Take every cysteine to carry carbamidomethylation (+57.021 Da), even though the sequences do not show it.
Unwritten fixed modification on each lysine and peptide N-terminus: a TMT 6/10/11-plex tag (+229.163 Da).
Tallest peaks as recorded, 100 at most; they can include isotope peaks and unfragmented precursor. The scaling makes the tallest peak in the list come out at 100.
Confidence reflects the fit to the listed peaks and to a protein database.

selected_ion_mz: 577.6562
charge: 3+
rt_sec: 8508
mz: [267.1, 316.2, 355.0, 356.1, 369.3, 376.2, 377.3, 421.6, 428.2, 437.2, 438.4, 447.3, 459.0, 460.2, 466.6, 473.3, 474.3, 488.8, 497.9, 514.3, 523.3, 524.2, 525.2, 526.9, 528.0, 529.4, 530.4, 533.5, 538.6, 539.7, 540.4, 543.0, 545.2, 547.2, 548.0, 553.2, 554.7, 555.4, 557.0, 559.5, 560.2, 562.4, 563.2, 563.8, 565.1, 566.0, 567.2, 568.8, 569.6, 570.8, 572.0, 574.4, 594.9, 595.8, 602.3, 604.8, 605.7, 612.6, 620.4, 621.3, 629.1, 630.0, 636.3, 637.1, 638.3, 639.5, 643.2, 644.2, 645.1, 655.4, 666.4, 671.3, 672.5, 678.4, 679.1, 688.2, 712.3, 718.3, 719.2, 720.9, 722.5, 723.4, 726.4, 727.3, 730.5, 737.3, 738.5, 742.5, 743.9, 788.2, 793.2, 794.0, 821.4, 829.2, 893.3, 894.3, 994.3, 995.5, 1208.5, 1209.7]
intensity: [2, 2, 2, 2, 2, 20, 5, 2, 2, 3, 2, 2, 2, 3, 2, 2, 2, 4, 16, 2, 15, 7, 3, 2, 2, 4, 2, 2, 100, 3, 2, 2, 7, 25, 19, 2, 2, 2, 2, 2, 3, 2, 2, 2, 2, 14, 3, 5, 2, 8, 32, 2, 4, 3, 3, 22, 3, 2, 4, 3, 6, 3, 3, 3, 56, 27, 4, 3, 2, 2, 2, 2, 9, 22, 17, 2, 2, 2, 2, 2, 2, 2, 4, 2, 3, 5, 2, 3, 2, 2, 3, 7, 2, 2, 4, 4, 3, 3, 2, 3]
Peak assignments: y1 +K at 376.2, y2 +F at 523.3, y3 +D at 638.3, y4 +V at 737.3, b3 +QWV at 643.2, b5 +SY at 893.3, b6++ +T at 497.9, b7++ +V at 547.2, b8 +D at 1208.5, b8++ at 604.8, b4-H2O at 712.3, b7-H2O++ at 538.6, b9++ or y9-H2O++ at 678.4, y1 13C at 377.3
Proposed peptide: QWVSYTVDFK
Estimated confidence: confident
Other possibilities: none
Mass error: +1.3 ppm; Backbone bonds with an ion: 6 of 9; Protein: Sortilin (Sort1, Q6PHU5); Measured neutral mass: 1729.947 Da; Stretches of unproven order: Q1-V3, S4-Y5

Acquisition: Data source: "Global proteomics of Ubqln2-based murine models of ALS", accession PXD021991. Organisms in this study: Homo sapiens and Mus musculus. Sample details: material: hippocampus; tmt channels: Ubqln2 knockout and wild type littermates mixed; method: TMT10-plex SPS-MS3, Orbitrap Fusion; fraction: 4. Digestion was done with trypsin. Fragmented using CID. Fragment masses are of low resolution, good to about 0.5 m/z.